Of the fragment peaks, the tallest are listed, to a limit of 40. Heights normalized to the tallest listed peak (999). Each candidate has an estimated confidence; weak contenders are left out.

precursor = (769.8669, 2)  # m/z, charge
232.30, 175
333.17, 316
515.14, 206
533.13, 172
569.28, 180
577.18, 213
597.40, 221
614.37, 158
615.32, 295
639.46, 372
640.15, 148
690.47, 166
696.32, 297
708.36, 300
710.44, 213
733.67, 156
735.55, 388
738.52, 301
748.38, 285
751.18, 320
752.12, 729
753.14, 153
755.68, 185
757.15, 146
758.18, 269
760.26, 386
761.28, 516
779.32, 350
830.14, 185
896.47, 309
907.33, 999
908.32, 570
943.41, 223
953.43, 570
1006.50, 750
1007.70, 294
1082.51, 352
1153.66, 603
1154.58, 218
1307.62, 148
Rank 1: ENAAFVQAM[+15.9949]EVTGR
Probability: 99%
Mods: oxidation on M9; Chemical formula: C64H103N19O23S; Theoretical neutral mass: 1537.7195 Da; Error: -0.2 ppm; Intensity explained: 50%; Taxon: Ceratopteris richardii; Observed mass: 1537.719 Da; Order taken from the database: E1-A4, M9-V11, G13-R14
Peaks accounted for:
y2 232.30
y3 333.17
b5-H2O 515.14
b5 533.13
y10²⁺ 577.18
b6-H2O 614.37
b6-NH3 615.32
y13-H2O²⁺ 696.32
y6 708.36
b7 760.26
y7 779.32
y8 907.33
y8+i 908.32
y9 1006.50
y9+i 1007.70
y10 1153.66
y10+i 1154.58
b12 1307.62

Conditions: Taxon: Ceratopteris richardii. Sample details: run type: fraction series; material: frond extract; extract: native extract, size exclusion chromatography. Digestion was done with trypsin. Data were collected on Orbitrap Fusion. MS2 resolution: low (0.5 m/z tolerance).